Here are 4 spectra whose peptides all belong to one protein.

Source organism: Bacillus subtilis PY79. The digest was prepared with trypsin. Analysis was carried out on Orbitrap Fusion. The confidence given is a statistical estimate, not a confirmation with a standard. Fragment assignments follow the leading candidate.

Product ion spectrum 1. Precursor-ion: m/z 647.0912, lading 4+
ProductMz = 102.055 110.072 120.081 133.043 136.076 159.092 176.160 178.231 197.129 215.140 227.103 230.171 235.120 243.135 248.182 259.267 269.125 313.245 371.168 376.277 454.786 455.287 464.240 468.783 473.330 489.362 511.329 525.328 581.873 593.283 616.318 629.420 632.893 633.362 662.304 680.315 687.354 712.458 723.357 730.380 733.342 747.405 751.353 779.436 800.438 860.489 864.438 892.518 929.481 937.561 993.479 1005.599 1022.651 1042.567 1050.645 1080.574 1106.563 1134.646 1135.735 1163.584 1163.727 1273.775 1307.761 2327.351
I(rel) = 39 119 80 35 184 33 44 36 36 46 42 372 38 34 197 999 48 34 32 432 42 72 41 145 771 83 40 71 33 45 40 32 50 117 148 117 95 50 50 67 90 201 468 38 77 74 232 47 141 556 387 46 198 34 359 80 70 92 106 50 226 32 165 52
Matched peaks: 102.055 = immonium E, 133.043 = immonium C(cam), 136.076 = immonium Y, 197.129 = int. TL-H2O, 215.140 = int. TL, 230.171 = intact tag, 243.135 = int. IE, 376.277 = y1, 464.240 = b2, 473.330 = y2, 593.283 = b3, 616.318 = b4-CH4SO, 633.362 = y3, 662.304 = b4-H2O, 680.315 = b4, 687.354 = b5-CH4SO, 723.357 = a5, 730.380 = y4-NH3, 733.342 = b5-H2O, 747.405 = y4, 751.353 = b5, 800.438 = b6-CH4SO, 860.489 = y5, 864.438 = b6, 929.481 = b7-CH4SO, 993.479 = b7, 1042.567 = b8-CH4SO, 1080.574 = y7, 1106.563 = b8, 1163.584 = b9
First choice: (tmt)-SM(ox)ESAIEIGQTLGYINC(cam)PK(tmt) (confident, 99%)

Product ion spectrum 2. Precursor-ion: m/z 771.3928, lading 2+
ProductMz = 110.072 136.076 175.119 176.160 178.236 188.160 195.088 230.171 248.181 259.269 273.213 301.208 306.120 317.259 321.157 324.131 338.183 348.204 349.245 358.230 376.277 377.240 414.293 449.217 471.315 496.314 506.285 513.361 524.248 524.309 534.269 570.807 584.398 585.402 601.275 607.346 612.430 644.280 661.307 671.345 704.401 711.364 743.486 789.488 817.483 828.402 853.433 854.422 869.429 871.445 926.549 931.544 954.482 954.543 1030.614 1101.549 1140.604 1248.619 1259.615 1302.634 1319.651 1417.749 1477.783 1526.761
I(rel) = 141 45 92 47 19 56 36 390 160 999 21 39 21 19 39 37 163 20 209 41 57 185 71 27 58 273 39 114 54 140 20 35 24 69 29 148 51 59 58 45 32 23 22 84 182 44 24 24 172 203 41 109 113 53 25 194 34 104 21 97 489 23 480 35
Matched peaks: 110.072 = immonium H, 136.076 = immonium Y, 175.119 = y1, 230.171 = intact tag, 306.120 = int. HGE-H2O, 321.157 = y2-NH3, 324.131 = int. HGE, 338.183 = y2, 348.204 = int. PIH, 349.245 = a1, 377.240 = b1, 449.217 = y3-H2O, 496.314 = a2, 524.248 = y4, 524.309 = b2, 534.269 = int. PIHGE, 607.346 = b3-CH4SO, 644.280 = y5-NH3, 661.307 = y5, 671.345 = b3, 704.401 = b4-CH4SO, 817.483 = b5-CH4SO, 853.433 = y7-H2O, 854.422 = y7-NH3, 871.445 = y7, 954.482 = y8-CH4SO, 954.543 = b6-CH4SO, 1101.549 = y9-CH4SO, 1140.604 = b8-CH4SO
First choice: (tmt)-FFM(ox)PIHGEYR (confident, 99%)
Probably mixed in: (tmt)-AIVVPGSQSVK(tmt), 2+, precursor 771.98. Ions: 376.277 = y1, 414.293 = b2, 513.361 = b3, 612.430 = b4, 931.544 = y7, 1030.614 = y8

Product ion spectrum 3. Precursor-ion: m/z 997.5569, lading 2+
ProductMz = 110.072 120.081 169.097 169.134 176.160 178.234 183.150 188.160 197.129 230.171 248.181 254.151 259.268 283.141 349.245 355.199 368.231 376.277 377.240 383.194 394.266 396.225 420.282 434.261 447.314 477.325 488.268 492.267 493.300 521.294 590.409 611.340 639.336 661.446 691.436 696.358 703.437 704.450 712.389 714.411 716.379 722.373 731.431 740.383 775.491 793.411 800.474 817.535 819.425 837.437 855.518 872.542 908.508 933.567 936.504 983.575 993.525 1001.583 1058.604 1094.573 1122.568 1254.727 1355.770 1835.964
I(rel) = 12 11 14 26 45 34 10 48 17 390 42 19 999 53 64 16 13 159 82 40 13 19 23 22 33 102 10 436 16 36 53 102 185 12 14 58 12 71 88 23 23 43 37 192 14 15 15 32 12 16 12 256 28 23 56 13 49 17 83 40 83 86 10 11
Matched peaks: 120.081 = immonium F, 169.097 = int. PA, 169.134 = int. PV-CO, 197.129 = int. PV, 230.171 = intact tag, 254.151 = int. PVG, 283.141 = int. PAN, 349.245 = a1, 355.199 = int. TPVG, 376.277 = y1, 377.240 = b1, 383.194 = int. PVGE, 396.225 = int. PANL, 477.325 = y2, 492.267 = b2, 521.294 = y8-NH3++, 590.409 = y3, 611.340 = a3, 639.336 = b3, 704.450 = y4, 712.389 = a4, 722.373 = b4-H2O, 740.383 = b4, 775.491 = y5, 819.425 = b5-H2O, 837.437 = b5, 855.518 = y6-NH3, 872.542 = y6, 908.508 = a6, 936.504 = b6, 983.575 = y7-H2O, 993.525 = b7, 1001.583 = y7, 1058.604 = y8, 1094.573 = a8, 1122.568 = b8, 1254.727 = y10, 1355.770 = y11
First choice: (tmt)-FDFTPVGEPANLTK(tmt) (confident, 99%)

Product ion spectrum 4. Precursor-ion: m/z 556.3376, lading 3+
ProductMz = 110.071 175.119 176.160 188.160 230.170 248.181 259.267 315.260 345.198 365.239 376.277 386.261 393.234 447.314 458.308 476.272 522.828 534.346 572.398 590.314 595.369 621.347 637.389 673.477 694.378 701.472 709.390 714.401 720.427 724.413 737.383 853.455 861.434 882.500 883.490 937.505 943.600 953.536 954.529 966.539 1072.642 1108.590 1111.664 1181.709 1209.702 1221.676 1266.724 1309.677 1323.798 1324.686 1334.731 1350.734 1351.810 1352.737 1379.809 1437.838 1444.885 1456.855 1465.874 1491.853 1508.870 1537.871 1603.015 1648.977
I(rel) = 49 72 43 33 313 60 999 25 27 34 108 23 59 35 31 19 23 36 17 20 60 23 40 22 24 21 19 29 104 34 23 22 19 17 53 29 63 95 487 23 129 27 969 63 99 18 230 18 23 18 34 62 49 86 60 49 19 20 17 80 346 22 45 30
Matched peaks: 110.071 = immonium H, 175.119 = y1, 230.170 = intact tag, 458.308 = y4, 595.369 = y5, 673.477 = a2, 701.472 = b2, 724.413 = y6, 853.455 = y7, 943.600 = b4, 966.539 = y8, 1072.642 = b5, 1181.709 = a6, 1209.702 = b6, 1266.724 = b7, 1323.798 = y9, 1351.810 = a8, 1379.809 = b8
First choice: (tmt)-NK(tmt)LEEHGLLR (confident, 99%)

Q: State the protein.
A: Ribonuclease J1 (rnjA, Q45493).

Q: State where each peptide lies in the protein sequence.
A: NKLEEHGLLR (106-115), FDFTPVGEPANLTK (167-180), SMESAIEIGQTLGYINCPK (258-276), FFMPIHGEYR (385-394).

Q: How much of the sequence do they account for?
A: 53 of 555 residues, which is 10%.